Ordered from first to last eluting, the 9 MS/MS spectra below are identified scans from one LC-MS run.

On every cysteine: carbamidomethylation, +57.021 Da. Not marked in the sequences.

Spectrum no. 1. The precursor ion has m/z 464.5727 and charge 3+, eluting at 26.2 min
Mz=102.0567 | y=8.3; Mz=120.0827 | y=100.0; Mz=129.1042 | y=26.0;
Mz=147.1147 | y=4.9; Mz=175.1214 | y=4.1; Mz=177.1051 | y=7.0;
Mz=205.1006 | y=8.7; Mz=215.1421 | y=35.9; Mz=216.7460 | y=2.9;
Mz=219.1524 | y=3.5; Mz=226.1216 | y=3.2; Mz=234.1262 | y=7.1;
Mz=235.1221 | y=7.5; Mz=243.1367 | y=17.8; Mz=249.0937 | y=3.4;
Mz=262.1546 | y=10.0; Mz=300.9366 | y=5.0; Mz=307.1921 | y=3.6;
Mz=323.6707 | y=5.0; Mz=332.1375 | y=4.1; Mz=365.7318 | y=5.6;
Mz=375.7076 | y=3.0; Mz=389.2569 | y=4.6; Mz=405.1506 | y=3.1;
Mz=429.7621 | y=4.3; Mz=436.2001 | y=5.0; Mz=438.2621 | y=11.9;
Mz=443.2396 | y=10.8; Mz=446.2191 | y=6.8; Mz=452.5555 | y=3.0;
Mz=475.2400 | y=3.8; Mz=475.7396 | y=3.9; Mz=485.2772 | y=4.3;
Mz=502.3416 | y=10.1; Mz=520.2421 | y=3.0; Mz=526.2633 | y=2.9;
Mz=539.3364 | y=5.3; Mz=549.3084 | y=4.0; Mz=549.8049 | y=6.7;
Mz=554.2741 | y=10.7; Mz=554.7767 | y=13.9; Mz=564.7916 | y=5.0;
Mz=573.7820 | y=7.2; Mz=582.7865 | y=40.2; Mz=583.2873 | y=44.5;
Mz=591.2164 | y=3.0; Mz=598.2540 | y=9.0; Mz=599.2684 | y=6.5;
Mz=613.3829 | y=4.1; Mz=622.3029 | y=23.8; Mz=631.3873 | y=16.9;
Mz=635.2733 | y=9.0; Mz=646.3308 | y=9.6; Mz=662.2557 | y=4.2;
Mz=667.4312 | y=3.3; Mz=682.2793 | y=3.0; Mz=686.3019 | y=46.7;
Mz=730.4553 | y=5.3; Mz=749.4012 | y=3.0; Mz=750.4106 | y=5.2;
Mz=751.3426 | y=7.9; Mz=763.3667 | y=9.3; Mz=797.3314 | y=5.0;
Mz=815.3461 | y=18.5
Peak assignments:
- 147.1147: y1
- 389.2569: y3
- 502.3416: y4
- 631.3873: y5
- 730.4553: y6
- 365.7318: y6^2
- 429.7621: y8^2
- 405.1506: b3
- 591.2164: b5
- 662.2557: b6
- 129.1042: y1-H2O
- 307.1921: y5-H2O^2
- 485.2772: y9-H2O^2
- 549.3084: y10-H2O^2
- 549.8049: y10-NH3^2
- 598.2540: b6-CH4SO
- 249.0937: a2
- 443.2396: prec-CH4SO^3
- 102.0567: imm E
Match: M(ox)EQEGAVELNKK
Confidence: very likely
Modified residues: oxidation on M1
Chemical formula: C57H98N16O22S
Error: +14.4 ppm
Intensity explained: 20%
Bond coverage: 8 of 11
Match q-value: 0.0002
Further peaks fit a co-eluting peptide: IESYM(ox)NR (2+, m/z 464.72): y1 175.1214, b2 243.1367, y3 436.2001, y4 599.2684, y5 686.3019, y6 815.3461

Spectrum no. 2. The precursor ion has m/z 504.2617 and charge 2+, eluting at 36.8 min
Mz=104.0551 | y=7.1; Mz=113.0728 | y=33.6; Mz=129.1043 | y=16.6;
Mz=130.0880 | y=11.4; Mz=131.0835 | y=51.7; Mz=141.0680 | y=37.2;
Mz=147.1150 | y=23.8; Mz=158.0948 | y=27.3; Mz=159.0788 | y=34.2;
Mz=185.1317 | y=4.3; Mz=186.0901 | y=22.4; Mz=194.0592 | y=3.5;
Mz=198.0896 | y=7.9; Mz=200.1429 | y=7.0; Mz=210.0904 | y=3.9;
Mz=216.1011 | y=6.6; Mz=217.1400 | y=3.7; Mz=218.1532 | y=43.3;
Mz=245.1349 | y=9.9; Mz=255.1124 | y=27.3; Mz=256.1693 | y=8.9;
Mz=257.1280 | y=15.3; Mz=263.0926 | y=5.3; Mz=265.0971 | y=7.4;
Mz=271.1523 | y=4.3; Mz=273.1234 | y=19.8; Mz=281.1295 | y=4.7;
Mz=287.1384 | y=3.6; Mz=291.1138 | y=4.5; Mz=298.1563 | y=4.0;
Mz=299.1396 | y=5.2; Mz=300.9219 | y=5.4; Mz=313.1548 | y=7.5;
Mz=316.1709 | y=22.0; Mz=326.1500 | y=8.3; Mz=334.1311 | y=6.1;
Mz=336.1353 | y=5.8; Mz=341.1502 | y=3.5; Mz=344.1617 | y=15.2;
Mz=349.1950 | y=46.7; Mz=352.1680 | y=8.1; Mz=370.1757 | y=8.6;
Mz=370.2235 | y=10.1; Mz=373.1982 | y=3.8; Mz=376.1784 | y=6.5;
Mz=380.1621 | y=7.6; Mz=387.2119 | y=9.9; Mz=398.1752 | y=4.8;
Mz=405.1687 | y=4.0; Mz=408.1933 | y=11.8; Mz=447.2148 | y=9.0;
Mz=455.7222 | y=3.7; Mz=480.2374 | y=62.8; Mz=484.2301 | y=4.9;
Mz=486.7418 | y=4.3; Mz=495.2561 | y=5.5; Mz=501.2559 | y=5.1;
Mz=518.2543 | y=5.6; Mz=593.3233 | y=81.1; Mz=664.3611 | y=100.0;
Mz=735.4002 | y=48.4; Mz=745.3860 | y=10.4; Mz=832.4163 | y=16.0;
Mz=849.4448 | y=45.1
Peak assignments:
- 147.1150: y1
- 218.1532: y2
- 349.1950: y3
- 480.2374: y4
- 593.3233: y5
- 664.3611: y6
- 735.4002: y7
- 849.4448: y8
- 159.0788: b2
- 273.1234: b3
- 344.1617: b4
- 129.1043: y1-H2O
- 130.0880: y1-NH3
- 200.1429: y2-H2O
- 832.4163: y8-NH3
- 141.0680: b2-H2O
- 255.1124: b3-H2O
- 326.1500: b4-H2O
- 398.1752: b5-NH3
- 131.0835: a2
- 495.2561: prec-H2O^2
- 158.0948: internal-NA-CO
- 185.1317: internal-AL
- 186.0901: internal-NA
- 198.0896: internal-TN-H2O
- 216.1011: internal-TN
- 217.1400: internal-LM-CO
- 245.1349: internal-LM
- 256.1693: internal-AAL
- 257.1280: internal-NAA
- 263.0926: internal-MM
- 287.1384: internal-TNA
- 316.1709: internal-ALM
- 334.1311: internal-MMA
- 376.1784: internal-LMM
- 387.2119: internal-AALM
- 447.2148: internal-ALMM
- 104.0551: imm M
Match: GTNAALMMAK
Confidence: near certain
Modified residues: none
Chemical formula: C41H74N12O13S2
Error: +14.7 ppm
Intensity explained: 83%
Bond coverage: 8 of 9
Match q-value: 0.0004

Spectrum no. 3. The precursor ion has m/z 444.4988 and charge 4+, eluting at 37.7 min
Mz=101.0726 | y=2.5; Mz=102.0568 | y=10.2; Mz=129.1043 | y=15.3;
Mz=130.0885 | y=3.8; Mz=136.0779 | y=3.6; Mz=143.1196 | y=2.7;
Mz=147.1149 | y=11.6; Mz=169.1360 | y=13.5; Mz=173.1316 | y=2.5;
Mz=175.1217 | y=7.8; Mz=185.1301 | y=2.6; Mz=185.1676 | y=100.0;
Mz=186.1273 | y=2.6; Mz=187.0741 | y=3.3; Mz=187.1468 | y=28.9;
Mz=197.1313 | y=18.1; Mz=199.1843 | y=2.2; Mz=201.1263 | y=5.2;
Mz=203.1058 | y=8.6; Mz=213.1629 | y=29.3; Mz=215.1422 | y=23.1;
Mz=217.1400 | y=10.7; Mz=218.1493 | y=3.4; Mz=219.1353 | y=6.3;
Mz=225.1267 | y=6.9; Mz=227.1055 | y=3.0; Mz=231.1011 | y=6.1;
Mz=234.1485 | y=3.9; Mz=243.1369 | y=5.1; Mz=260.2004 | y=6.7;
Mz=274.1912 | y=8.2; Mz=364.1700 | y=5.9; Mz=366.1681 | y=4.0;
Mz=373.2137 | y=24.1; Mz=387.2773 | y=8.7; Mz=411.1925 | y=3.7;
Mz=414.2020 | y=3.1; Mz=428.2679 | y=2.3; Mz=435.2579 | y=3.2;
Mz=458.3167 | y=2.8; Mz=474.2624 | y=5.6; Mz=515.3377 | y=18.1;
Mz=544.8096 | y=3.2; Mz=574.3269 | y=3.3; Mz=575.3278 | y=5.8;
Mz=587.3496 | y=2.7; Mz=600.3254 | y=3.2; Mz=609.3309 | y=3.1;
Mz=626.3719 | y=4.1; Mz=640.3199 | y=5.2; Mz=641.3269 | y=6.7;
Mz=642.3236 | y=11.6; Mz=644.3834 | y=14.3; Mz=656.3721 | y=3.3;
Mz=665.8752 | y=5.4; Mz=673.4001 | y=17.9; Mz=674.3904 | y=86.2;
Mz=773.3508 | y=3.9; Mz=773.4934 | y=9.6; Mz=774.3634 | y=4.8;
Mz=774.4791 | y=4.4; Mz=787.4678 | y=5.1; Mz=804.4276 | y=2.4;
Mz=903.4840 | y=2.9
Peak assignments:
- 147.1149: y1
- 804.4276: y7
- 903.4840: y8
- 544.8096: y10^2
- 609.3309: y11^2
- 665.8752: y12^2
- 215.1422: b2
- 129.1043: y1-H2O
- 130.0885: y1-NH3
- 600.3254: y11-H2O^2
- 197.1313: b2-H2O
- 187.1468: a2
- 102.0568: imm E
Match: TLTELEGKVDADEVKK
Confidence: very likely
Modified residues: none
Chemical formula: C76H131N19O29
Error: +16.9 ppm
Intensity explained: 20%
Bond coverage: 7 of 15
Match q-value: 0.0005

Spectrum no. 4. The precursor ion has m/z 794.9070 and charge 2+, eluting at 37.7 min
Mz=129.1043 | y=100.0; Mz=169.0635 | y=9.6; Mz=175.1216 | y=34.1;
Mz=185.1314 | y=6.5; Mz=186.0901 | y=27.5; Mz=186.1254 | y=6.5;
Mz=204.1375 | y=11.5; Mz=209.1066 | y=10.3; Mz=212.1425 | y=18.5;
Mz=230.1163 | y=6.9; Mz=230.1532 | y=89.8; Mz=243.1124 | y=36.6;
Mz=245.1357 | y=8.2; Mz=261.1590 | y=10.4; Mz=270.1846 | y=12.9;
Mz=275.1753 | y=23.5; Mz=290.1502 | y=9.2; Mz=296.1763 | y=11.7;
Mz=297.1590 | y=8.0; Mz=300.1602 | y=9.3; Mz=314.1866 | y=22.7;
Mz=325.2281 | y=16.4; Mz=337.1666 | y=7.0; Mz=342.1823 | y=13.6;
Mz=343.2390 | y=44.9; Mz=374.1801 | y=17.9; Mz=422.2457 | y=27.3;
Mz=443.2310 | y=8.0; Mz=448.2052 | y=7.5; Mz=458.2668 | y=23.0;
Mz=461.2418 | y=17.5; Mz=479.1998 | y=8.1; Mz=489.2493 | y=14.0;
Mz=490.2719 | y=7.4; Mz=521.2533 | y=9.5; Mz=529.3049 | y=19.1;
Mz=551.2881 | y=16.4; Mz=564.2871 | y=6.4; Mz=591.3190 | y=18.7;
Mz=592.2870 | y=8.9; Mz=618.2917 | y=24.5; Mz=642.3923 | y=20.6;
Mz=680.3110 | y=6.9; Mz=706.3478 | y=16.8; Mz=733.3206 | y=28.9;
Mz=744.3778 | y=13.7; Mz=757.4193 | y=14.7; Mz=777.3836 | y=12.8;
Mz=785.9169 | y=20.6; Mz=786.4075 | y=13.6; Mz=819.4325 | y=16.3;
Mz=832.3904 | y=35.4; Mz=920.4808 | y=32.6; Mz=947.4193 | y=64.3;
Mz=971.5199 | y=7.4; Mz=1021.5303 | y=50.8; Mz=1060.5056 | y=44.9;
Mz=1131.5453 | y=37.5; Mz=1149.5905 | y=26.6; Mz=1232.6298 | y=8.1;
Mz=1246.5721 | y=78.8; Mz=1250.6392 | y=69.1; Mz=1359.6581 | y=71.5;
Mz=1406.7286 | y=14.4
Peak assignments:
- 175.1216: y1
- 290.1502: y2
- 489.2493: y4
- 618.2917: y5
- 733.3206: y6
- 832.3904: y7
- 947.4193: y8
- 1060.5056: y9
- 1131.5453: y10
- 1246.5721: y11
- 1359.6581: y12
- 744.3778: y13^2
- 230.1532: b2
- 343.2390: b3
- 458.2668: b4
- 529.3049: b5
- 642.3923: b6
- 757.4193: b7
- 971.5199: b9
- 212.1425: b2-H2O
- 325.2281: b3-H2O
- 185.1314: internal-AL
- 300.1602: internal-IDA
Match: TKIDALDVDEAQDR
Confidence: near certain
Modified residues: none
Chemical formula: C65H109N19O27
Error: +16.0 ppm
Intensity explained: 49%
Bond coverage: 12 of 13
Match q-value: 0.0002

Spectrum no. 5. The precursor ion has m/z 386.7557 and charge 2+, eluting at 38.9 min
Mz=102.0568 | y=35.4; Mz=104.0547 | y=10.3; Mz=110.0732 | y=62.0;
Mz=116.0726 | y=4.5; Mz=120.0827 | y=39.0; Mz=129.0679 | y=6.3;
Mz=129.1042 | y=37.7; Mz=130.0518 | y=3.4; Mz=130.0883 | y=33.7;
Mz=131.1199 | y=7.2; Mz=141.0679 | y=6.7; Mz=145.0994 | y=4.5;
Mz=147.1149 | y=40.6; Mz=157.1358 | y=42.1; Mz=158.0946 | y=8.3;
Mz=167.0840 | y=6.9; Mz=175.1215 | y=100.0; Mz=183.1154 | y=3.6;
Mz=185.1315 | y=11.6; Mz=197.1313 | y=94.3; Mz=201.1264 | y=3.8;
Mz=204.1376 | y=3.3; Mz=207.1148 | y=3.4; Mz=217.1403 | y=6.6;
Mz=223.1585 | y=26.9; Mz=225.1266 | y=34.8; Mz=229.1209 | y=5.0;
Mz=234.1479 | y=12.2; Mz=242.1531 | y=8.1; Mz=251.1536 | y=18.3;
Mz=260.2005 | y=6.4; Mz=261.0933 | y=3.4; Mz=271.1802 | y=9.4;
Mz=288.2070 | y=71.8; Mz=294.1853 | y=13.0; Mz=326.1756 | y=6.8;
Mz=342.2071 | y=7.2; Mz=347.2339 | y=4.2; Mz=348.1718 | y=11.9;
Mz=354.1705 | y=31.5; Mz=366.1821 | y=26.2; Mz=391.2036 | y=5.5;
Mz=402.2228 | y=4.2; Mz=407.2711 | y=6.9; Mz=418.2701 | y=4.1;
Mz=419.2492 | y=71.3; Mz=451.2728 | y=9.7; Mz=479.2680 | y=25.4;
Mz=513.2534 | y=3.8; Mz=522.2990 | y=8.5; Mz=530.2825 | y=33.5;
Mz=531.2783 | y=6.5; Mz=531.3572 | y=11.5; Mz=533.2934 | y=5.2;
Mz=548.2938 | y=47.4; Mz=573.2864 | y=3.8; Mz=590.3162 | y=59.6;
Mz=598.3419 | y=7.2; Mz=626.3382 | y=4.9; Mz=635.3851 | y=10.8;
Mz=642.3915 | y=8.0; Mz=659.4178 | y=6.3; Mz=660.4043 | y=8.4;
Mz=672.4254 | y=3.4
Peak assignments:
- 147.1149: y1
- 234.1479: y2
- 347.2339: y3
- 418.2701: y4
- 531.3572: y5
- 659.4178: y6
- 242.1531: b2
- 129.1042: y1-H2O
- 130.0883: y1-NH3
- 201.1264: y4-NH3^2
- 642.3915: y6-NH3
- 225.1266: b2-NH3
Match: IQLAISK
Confidence: very likely
Alternative assignments: LQIGTLK, long shot
More than one sequence is compatible with the scan.
Modified residues: none
Chemical formula: C35H65N9O10
Error: +14.7 ppm
Intensity explained: 17%
Bond coverage: 6 of 6
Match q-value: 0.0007

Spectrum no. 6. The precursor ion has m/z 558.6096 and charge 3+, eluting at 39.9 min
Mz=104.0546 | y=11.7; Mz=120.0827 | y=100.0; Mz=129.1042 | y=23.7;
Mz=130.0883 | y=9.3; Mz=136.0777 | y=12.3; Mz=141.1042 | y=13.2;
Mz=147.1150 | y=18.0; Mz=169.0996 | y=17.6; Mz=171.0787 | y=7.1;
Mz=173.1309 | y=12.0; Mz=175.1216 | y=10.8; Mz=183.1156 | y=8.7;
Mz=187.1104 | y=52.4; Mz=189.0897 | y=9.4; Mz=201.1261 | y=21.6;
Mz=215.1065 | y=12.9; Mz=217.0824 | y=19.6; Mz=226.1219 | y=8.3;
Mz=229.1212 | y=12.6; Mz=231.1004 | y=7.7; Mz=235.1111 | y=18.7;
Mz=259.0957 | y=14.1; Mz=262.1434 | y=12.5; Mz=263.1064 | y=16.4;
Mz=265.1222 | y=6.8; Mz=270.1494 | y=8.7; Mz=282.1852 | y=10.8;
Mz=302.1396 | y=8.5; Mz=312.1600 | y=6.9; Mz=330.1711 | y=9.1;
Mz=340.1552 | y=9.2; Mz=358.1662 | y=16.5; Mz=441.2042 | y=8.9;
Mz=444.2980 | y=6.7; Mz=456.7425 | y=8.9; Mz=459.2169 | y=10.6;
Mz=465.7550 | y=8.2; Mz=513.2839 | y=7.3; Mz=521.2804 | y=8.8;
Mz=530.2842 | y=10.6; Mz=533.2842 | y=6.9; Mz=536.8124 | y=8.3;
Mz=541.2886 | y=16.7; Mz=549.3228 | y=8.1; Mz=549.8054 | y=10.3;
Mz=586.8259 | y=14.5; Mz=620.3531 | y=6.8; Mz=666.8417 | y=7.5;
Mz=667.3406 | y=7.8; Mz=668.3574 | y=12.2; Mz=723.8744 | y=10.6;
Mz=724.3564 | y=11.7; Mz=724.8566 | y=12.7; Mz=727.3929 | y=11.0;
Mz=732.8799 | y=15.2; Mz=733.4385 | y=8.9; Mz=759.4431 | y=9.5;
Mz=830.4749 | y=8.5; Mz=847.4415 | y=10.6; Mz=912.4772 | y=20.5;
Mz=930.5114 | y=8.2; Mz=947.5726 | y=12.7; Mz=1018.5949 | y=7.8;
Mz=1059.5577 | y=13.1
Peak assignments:
- 175.1216: y1
- 541.2886: y5
- 727.3929: y7
- 912.4772: y9
- 456.7425: y9^2
- 513.2839: y10^2
- 217.0824: b2
- 262.1434: y5-H2O^2
- 189.0897: a2
- 104.0546: imm M
Match: TDMTEAIGQSVGHTAR
Confidence: very likely
Modified residues: none
Chemical formula: C67H112N22O26S
Error: +13.8 ppm
Intensity explained: 15%
Bond coverage: 6 of 15
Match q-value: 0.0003

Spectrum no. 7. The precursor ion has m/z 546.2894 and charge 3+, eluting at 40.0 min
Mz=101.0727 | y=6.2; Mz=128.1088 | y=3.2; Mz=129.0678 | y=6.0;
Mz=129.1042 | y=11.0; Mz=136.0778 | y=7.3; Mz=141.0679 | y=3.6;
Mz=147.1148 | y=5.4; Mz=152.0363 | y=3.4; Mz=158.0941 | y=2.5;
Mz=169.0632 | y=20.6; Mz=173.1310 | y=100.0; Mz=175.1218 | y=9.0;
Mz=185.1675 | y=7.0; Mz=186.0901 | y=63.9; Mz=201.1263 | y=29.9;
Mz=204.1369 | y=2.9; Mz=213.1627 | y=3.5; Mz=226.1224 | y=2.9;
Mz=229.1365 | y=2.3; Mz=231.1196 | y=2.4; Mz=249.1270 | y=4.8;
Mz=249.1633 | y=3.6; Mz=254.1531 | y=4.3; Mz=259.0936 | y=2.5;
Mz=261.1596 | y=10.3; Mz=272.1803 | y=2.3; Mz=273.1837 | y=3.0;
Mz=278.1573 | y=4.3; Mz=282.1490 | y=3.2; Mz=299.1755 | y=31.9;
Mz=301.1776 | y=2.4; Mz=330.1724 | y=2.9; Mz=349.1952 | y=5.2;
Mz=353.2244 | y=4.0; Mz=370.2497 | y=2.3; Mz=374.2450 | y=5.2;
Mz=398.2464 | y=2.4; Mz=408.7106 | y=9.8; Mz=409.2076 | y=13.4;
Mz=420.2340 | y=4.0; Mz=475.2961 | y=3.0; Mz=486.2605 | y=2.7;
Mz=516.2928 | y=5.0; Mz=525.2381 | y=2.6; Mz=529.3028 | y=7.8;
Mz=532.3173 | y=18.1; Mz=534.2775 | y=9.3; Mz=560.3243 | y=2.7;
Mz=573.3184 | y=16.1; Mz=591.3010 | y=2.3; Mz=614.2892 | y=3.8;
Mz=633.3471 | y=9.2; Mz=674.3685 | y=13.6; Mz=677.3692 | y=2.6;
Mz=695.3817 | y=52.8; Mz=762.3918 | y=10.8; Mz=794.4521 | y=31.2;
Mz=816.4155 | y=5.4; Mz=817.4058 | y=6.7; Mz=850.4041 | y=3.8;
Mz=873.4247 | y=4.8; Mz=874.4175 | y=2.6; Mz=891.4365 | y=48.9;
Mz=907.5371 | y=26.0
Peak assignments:
- 175.1218: y1
- 516.2928: y4
- 573.3184: y5
- 674.3685: y6
- 486.2605: b4
- 850.4041: b7
- 158.0941: y1-NH3
- 226.1224: b2-H2O
- 136.0778: imm Y
Match: DKLEYSNLTGNNLR
Confidence: very likely
Modified residues: none
Chemical formula: C69H113N21O25
Error: +15.1 ppm
Intensity explained: 9%
Bond coverage: 6 of 13
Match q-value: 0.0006
Further peaks fit a co-eluting peptide: GQLVYGTLGGK (2+, m/z 546.81): y1 147.1148, b2 186.0901, y2 204.1369, y3 261.1596, b3 299.1755, y4 374.2450, b4 398.2464, y5 475.2961, y6 532.3173, y7 695.3817, y8 794.4521, y9 907.5371

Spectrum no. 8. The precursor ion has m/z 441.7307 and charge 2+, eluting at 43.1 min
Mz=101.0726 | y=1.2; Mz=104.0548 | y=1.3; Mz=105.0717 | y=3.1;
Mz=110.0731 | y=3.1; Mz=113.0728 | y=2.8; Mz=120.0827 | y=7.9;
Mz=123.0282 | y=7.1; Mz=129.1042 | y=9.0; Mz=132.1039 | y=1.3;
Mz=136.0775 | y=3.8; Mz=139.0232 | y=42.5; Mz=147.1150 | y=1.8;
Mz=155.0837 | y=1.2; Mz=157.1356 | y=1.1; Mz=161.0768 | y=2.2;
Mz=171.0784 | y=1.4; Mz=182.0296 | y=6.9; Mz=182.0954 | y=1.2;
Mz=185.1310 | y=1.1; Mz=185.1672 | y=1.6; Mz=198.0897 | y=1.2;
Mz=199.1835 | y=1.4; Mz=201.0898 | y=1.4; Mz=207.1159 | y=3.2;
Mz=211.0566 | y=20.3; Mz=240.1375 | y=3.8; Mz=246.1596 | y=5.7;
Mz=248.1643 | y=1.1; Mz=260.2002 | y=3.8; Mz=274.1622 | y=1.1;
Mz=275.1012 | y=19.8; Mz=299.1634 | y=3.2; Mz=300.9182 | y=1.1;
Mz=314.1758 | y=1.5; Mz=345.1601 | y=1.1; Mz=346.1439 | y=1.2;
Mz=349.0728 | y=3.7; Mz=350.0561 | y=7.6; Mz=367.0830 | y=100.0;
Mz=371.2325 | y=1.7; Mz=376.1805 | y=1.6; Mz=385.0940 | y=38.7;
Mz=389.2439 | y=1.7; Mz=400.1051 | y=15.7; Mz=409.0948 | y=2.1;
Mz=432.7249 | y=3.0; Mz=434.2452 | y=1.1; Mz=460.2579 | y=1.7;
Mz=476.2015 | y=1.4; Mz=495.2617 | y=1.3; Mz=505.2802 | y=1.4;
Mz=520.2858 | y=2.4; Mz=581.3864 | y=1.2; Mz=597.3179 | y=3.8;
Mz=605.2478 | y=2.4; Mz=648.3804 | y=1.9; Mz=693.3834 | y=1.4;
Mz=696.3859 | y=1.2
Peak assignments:
- 132.1039: y1
- 260.2002: y2
- 389.2439: y3
- 520.2858: y4
- 376.1805: b6^2
- 371.2325: y3-H2O
- 198.0897: b2-H2O
- 345.1601: b3-H2O
- 346.1439: b3-NH3
- 476.2015: b4-H2O
- 605.2478: b5-H2O
- 101.0726: a1
- 432.7249: prec-H2O^2
- 104.0548: imm M
- 120.0827: imm F
Match: QSFMEKI
Confidence: very likely
Modified residues: none
Chemical formula: C39H63N9O12S
Error: +17.2 ppm
Intensity explained: 9%
Bond coverage: 4 of 6
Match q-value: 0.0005

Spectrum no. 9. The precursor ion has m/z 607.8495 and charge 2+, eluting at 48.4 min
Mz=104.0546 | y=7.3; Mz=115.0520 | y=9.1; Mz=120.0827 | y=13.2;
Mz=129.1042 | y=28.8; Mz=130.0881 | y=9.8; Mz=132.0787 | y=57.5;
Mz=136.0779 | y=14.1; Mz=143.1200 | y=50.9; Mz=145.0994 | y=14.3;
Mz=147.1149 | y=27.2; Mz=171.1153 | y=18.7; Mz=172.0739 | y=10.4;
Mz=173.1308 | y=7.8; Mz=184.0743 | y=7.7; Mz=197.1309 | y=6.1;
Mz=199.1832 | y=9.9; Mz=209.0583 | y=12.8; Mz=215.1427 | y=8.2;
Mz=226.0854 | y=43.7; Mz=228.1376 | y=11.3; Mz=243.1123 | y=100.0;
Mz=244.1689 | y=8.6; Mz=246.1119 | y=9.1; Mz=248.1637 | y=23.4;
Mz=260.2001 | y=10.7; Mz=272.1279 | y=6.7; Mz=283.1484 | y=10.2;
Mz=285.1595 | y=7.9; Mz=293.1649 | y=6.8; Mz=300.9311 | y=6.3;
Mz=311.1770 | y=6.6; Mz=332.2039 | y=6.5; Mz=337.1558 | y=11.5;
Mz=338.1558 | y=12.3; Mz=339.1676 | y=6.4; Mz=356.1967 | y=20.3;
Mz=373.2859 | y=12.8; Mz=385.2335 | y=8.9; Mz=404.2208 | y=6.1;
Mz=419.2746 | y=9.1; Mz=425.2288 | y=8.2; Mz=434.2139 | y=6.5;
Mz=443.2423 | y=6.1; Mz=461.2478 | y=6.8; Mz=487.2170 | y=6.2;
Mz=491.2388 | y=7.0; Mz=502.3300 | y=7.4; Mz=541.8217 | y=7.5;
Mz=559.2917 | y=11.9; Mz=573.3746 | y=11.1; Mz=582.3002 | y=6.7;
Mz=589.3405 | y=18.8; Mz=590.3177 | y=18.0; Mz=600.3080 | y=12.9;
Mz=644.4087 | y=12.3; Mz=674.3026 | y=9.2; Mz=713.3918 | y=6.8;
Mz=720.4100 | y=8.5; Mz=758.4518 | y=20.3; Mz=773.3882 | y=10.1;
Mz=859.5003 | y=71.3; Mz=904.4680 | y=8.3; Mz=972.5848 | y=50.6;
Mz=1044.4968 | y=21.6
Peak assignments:
- 147.1149: y1
- 260.2001: y2
- 373.2859: y3
- 502.3300: y4
- 644.4087: y6
- 758.4518: y7
- 859.5003: y8
- 972.5848: y9
- 243.1123: b2
- 356.1967: b3
- 129.1042: y1-H2O
- 130.0881: y1-NH3
- 541.8217: y10-H2O^2
- 226.0854: b2-NH3
- 339.1676: b3-NH3
- 272.1279: internal-AAE
Match: NQITNAAELLK
Confidence: near certain
Modified residues: none
Chemical formula: C52H91N15O18
Error: +14.6 ppm
Intensity explained: 43%
Bond coverage: 8 of 10
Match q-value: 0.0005

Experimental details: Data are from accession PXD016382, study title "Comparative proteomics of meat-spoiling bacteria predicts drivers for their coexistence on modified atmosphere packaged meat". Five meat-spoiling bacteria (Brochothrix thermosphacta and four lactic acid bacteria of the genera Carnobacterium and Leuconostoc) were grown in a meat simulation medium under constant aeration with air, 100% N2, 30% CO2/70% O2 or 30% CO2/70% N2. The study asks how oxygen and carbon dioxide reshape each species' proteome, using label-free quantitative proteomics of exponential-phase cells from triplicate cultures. Conditions of this sample: material: bacterial cells; medium: meat simulation medium; time: exponential growth phase. Protease: trypsin. Spectra were recorded on Q Exactive HF-X using HCD fragmentation.